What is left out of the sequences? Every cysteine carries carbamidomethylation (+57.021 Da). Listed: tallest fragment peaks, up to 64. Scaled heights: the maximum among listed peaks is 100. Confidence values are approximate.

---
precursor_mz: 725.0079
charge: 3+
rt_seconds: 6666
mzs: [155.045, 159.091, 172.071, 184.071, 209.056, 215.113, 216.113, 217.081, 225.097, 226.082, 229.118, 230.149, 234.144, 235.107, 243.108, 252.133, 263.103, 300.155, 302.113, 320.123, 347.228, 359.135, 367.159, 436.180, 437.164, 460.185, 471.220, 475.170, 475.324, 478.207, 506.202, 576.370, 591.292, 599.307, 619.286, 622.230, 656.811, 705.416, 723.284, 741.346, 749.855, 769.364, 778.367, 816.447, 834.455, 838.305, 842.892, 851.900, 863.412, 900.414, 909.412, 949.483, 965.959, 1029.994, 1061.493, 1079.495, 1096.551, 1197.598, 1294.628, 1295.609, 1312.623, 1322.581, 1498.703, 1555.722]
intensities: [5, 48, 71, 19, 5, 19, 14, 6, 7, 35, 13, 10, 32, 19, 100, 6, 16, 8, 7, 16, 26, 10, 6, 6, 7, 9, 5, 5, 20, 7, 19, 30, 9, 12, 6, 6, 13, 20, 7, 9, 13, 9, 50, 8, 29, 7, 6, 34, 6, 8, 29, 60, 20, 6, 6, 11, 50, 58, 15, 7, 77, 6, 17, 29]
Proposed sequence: NGALDFGWDTFDEETKLSK
How sure: 0.99
Monoisotopic mass: 2172.0011 Da; Mass error: +0.3 ppm; Explained intensity: 88%; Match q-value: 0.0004; Order not fixed by the main ion series: S18-K19
Peaks accounted for:
  234.144 y2+
  347.228 y3+
  475.324 y4+
  576.370 y5+
  705.416 y6+
  834.455 y7+
  949.483 y8+
  1096.551 y9+
  1197.598 y10+
  599.307 y10++
  1312.623 y11+
  656.811 y11++
  1498.703 y12+
  749.855 y12++
  1555.722 y13+
  778.367 y13++
  851.900 y14++
  909.412 y15++
  965.959 y16++
  1029.994 y18++
  172.071 b2+
  243.108 b3+
  471.220 b5+
  816.447 y7-H2O+
  1295.609 y11-NH3+
  741.346 y12-NH3++
  769.364 y13-H2O++
  842.892 y14-H2O++
  900.414 y15-H2O++
  155.045 b2-NH3+
  225.097 b3-H2O+
  226.082 b3-NH3+
  215.113 a3+
  217.081 int. DT
  229.118 int. LD
  230.149 int. TK
  235.107 int. DF-CO
  263.103 int. DF
  300.155 int. ALD
  302.113 int. WD
  320.123 int. DFG
  359.135 int. GWD
  460.185 int. GWDT
  475.170 int. DEET
  506.202 int. DFGW
  159.091 imm. W

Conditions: Sample details: organism: bacterioplankton community (unclassified bacteria); material: seawater, 0.2-3 µm filter fraction (free-living bacteria); setting: coastal North Sea, 1 m depth, spring phytoplankton bloom; time: sampling day 7; time of day: 9 pm (late); fraction: gel slice 19. Cleaved with trypsin. Data were collected with HCD fragmentation on Q Exactive.